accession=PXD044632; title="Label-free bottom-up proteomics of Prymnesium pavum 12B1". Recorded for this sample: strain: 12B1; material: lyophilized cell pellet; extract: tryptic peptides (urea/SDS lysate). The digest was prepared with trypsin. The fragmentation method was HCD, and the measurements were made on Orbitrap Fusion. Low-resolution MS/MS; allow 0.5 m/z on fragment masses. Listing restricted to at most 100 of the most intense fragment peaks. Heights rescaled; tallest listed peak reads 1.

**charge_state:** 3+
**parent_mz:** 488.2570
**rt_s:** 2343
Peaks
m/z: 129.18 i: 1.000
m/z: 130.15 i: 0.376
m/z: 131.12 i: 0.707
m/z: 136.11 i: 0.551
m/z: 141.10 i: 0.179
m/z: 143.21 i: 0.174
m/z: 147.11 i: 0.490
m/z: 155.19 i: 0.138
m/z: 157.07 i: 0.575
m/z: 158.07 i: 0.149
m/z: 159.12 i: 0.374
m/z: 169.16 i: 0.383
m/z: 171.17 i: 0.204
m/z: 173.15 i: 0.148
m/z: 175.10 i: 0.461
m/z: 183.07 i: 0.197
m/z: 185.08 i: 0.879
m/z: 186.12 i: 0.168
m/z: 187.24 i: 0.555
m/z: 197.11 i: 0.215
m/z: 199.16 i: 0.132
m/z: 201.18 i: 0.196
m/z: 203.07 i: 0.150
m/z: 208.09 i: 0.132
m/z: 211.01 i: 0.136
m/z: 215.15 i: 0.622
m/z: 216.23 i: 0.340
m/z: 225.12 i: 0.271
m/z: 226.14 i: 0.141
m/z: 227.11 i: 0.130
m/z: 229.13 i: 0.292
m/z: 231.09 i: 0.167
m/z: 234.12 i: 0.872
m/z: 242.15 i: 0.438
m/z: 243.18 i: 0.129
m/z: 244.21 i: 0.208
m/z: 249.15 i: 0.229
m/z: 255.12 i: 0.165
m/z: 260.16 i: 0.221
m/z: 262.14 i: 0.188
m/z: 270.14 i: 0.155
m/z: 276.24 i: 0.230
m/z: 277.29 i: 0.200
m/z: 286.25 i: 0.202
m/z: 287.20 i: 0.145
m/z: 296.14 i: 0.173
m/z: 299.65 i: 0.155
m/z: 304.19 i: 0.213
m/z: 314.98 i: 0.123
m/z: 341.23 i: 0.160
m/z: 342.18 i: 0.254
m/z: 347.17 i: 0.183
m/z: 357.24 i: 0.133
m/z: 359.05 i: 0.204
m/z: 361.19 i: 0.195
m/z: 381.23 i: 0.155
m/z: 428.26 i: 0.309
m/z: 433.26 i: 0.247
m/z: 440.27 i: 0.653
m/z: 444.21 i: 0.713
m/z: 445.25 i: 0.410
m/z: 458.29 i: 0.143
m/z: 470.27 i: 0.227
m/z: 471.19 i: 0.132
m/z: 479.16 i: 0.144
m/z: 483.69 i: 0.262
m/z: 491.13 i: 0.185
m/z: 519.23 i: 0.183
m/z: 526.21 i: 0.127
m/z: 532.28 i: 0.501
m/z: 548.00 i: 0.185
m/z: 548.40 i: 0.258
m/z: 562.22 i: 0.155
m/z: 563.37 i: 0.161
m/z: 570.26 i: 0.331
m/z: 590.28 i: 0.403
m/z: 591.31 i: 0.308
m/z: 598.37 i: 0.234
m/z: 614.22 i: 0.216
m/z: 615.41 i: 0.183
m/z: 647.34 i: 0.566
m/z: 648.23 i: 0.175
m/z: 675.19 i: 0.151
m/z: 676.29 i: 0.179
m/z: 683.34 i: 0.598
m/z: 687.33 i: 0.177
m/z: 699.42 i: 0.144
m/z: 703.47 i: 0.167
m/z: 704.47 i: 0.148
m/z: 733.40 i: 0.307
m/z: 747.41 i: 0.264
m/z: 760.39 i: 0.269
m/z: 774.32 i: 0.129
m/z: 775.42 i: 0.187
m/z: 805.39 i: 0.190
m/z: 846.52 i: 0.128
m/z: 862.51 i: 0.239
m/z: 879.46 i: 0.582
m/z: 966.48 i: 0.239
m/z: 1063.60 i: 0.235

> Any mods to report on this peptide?
No modifications to list.

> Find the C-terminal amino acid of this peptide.
Residue: arginine (R).

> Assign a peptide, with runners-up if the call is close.
- LQSAPSPVLHEER	99%

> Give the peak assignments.
175.10 y1, 304.19 y2, 433.26 y3, 570.26 y4, 683.34 y5, 879.46 y7, 440.27 y7^2, 966.48 y8, 483.69 y8^2, 1063.60 y9, 532.28 y9^2, 242.15 b2, 341.23 b7^2, 157.07 y1-H2O, 225.12 b2-NH3

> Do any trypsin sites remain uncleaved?
There are none.

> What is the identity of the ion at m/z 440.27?
The signal at m/z 440.27 corresponds to y7^2, namely the last 7 residues (PVLHEER), charge 2+.